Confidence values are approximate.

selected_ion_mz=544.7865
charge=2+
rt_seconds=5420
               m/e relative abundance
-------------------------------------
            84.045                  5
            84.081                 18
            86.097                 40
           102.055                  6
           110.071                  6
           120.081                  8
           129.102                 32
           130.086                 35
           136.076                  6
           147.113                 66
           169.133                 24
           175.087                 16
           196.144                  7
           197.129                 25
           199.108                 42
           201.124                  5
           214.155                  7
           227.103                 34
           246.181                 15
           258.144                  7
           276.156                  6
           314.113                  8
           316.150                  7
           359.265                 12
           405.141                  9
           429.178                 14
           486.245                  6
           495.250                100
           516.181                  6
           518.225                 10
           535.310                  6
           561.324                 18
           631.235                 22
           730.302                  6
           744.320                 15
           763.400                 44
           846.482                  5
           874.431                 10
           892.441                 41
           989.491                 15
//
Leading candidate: VPEW(+15.99)SDLVK
Confidence in the match: 90%
Alternative assignments: none found
Molecular formula: C50H77N11O16
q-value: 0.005
From protein: Small ribosomal subunit protein eS19 (rps-19, O18650)
Location: 31-39
Organism: Caenorhabditis elegans
Precursor neutral mass: 1087.558 Da
Residues whose order the peaks leave open: S5-D6
Explained peaks: E-H2O immonium = 84.045, K-NH3 immonium = 84.081, L/I immonium = 86.097, E immonium = 102.055, y1-H2O = 129.102, y1-NH3 = 130.086, y1 = 147.113, a2 = 169.133, b2 = 197.129, internal PE-CO = 199.108, internal PE = 227.103, y2 = 246.181, internal SDL = 316.150, y3 = 359.265, internal W(+15.99)SD = 405.141, internal PEW(+15.99) = 429.178, y8-H2O^2 = 486.245, y8^2 = 495.250, internal W(+15.99)SDL = 518.225, y5 = 561.324, internal PEW(+15.99)SD = 631.235, b6 = 730.302, internal PEW(+15.99)SDL = 744.320, y6 = 763.400, y7-H2O = 874.431, y7 = 892.441, y8 = 989.491

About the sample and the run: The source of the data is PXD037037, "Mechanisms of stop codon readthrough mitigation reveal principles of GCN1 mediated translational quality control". The study covers Caenorhabditis elegans and Homo sapiens. Proteins were proteolysed with trypsin. Fragmentation by HCD; spectra measured on Q Exactive HF.